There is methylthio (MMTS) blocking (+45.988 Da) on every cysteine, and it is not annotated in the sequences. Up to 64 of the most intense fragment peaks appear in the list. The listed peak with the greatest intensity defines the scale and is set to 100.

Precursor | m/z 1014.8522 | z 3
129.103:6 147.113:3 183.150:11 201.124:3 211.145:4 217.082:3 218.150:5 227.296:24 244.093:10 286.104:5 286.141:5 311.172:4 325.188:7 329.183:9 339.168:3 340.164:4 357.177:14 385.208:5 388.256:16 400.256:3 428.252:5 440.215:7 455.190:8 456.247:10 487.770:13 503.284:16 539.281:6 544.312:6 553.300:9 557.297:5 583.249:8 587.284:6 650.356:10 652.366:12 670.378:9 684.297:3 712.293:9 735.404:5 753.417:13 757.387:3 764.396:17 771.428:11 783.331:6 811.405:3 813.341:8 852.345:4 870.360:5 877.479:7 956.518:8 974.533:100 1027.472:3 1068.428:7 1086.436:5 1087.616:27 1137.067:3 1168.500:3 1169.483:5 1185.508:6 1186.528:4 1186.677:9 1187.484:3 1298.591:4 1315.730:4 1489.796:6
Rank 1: ADGLVTLTPNQDQEASSEVLPINFN[Deamidated]GLAK
ID confidence: high
Not ruled out: none close
Molecular formula: C132H212N34O48 | Mass error: +5.1 ppm | Share of listed intensity explained: 75% | Order taken from the database: A1-G3, P9-A15, G26-L27
Peak labels: 974.533: y9, 1087.616: y10, 764.396: y7, 503.284: y5, 388.256: y4, 357.177: b4, 753.417: b8-H2O, 487.770: y9++, 652.366: b7-H2O, 771.428: b8, 183.150: internal-LP-CO, 244.093: b3, 456.247: b5, 650.356: y6, 712.293: internal-PNQDQE, 329.183: a4, 1186.677: y11, 670.378: b7, 455.190: internal-PNQD, 583.249: internal-PNQDQ, 325.188: internal-PIN, 877.479: y8, 539.281: b6-H2O, 587.284: internal-PINFN[Deamidated], 129.103: y1-H2O, 544.312: y10++, 1489.796: y14, 218.150: y2, 557.297: b6, 385.208: internal-DGLV, 428.252: a5, 286.141: internal-DGL, 340.164: internal-PNQ, 1315.730: y12, 211.145: internal-LP, 147.113: y1, 217.082: internal-SE, 339.168: b4-H2O, 201.124: y2-NH3

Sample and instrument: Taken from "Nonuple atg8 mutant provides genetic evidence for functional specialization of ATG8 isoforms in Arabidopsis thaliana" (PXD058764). Taxon: Arabidopsis thaliana. The study tests whether the nine ATG8 isoforms of Arabidopsis thaliana have specialised functions, using a nonuple atg8 mutant complemented with single isoforms. Proximity labelling proteomics (TurboID fused to ATG8A or ATG8H, with TurboID alone as control) in seedlings under nitrogen starvation or control medium identifies isoform-specific interactors. Recorded for this sample: strain: Col-0; material: seedlings, 7-day-old; extract: streptavidin pull-down of biotinylated proteins, on-bead trypsin digest. The proteins had been digested by trypsin. The instrument was Orbitrap Exploris 480, and the fragmentation method was HCD.